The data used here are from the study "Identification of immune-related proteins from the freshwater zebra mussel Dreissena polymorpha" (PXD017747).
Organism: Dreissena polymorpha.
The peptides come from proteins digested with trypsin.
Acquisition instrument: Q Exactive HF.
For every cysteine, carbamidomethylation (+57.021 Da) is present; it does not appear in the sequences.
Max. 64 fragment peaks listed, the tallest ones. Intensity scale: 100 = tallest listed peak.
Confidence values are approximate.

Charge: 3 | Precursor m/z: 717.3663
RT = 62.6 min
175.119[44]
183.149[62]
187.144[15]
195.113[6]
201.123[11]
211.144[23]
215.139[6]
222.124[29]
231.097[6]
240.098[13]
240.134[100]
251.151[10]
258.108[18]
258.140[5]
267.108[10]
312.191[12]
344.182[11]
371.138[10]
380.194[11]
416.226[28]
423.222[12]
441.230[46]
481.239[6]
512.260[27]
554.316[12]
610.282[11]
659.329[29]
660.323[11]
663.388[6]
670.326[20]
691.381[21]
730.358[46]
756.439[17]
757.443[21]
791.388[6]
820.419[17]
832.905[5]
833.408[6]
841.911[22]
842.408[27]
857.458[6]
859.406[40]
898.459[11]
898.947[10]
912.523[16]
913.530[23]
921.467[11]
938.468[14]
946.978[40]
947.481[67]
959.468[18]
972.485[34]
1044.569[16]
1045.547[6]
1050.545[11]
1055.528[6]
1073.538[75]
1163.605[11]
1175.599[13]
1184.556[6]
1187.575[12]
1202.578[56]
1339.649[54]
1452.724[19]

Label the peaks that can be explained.
y1 +R	175.119
y4 +AHE	512.260
y5 +F	659.329
y6 +A	730.358
y7 +E	859.406
y8 +L	972.485
y9 +T	1073.538
y10 +E	1202.578
y11 +H	1339.649
y11++	670.326
y12 +L	1452.724
y13++ +E	791.388
y14++ +T	841.911
y15++ +I	898.459
y16++ +P	946.978
b2 +EK	258.140
y9-H2O	1055.528
y10-H2O	1184.556
y14-H2O++	832.905
y14-NH3++	833.408
y16-NH3++	938.468
b2-H2O	240.134
internal PI-CO	183.149
internal IT-CO	187.144
internal PI	211.144
internal IT	215.139
internal TE	231.097
internal LH	251.151
internal HE	267.108
internal PIT	312.191
internal ITE	344.182
internal ELH	380.194
internal TELH	481.239
internal PITEL	554.316
internal PITELH	691.381
y14++ 13C	842.408
y16++ 13C	947.481

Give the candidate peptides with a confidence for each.
EKPITELHETLEAFAHER
P(correct): 0.99

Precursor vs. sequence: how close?
The m/z calculates to 717.3674, so the error is -1.5 ppm.

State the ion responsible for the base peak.
m/z 240.134 = b2-H2O; the first 2 residues (EK), charge 1+ after loss of water.

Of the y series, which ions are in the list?
y1, y4, y5, y6, y7, y8, y9, y10, y11, y12, y13, y14, y15 and y16.

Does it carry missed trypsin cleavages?
It has none.